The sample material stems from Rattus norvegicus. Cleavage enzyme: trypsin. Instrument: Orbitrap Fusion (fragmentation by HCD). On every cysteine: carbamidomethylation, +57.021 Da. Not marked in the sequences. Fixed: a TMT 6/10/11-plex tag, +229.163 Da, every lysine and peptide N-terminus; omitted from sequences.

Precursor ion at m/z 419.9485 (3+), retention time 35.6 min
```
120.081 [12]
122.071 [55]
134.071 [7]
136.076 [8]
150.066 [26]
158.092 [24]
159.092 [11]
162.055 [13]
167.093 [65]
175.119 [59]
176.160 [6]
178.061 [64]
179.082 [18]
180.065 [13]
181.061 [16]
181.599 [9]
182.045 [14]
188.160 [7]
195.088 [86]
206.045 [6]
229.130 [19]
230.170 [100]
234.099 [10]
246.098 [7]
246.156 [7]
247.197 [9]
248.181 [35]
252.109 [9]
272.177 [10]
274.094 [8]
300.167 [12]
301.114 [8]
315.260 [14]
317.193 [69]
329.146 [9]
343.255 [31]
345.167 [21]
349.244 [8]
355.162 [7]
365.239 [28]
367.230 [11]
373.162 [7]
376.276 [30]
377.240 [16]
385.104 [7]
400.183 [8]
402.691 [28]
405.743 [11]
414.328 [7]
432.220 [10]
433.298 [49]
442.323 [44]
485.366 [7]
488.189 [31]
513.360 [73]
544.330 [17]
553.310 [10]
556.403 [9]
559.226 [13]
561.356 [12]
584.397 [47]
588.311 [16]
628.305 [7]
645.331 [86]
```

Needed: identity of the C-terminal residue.
K, that is, lysine.

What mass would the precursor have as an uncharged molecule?
1256.824 Da, where the mass equals 3 times (m/z − 1.00728).

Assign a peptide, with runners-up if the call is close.
1) LVAALQGK (0.99)

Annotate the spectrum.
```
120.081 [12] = ?
122.071 [55] = ?
134.071 [7] = ?
136.076 [8] = ?
150.066 [26] = ?
158.092 [24] = ?
159.092 [11] = ?
162.055 [13] = ?
167.093 [65] = ?
175.119 [59] = ?
176.160 [6] = ?
178.061 [64] = ?
179.082 [18] = ?
180.065 [13] = ?
181.061 [16] = ?
181.599 [9] = ?
182.045 [14] = ?
188.160 [7] = ?
195.088 [86] = ?
206.045 [6] = ?
229.130 [19] = ?
230.170 [100] = intact tag
234.099 [10] = ?
246.098 [7] = ?
246.156 [7] = ?
247.197 [9] = ?
248.181 [35] = ?
252.109 [9] = ?
272.177 [10] = ?
274.094 [8] = ?
300.167 [12] = ?
301.114 [8] = ?
315.260 [14] = a1+
317.193 [69] = ?
329.146 [9] = ?
343.255 [31] = b1+
345.167 [21] = ?
349.244 [8] = ?
355.162 [7] = ?
365.239 [28] = ?
367.230 [11] = ?
373.162 [7] = ?
376.276 [30] = y1+
377.240 [16] = ?
385.104 [7] = ?
400.183 [8] = ?
402.691 [28] = ?
405.743 [11] = ?
414.328 [7] = a2+
432.220 [10] = ?
433.298 [49] = y2+
442.323 [44] = b2+
485.366 [7] = a3+
488.189 [31] = ?
513.360 [73] = b3+
544.330 [17] = y3-NH3+
553.310 [10] = ?
556.403 [9] = a4+
559.226 [13] = ?
561.356 [12] = y3+
584.397 [47] = b4+
588.311 [16] = ?
628.305 [7] = ?
645.331 [86] = ?
```

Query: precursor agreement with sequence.
The theoretical value, m/z 419.9480, yields a relative error of +1.2 ppm.

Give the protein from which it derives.
E3 ubiquitin-protein ligase HERC2 (Herc2, A0A0G2JUC9), residues 4296 to 4303.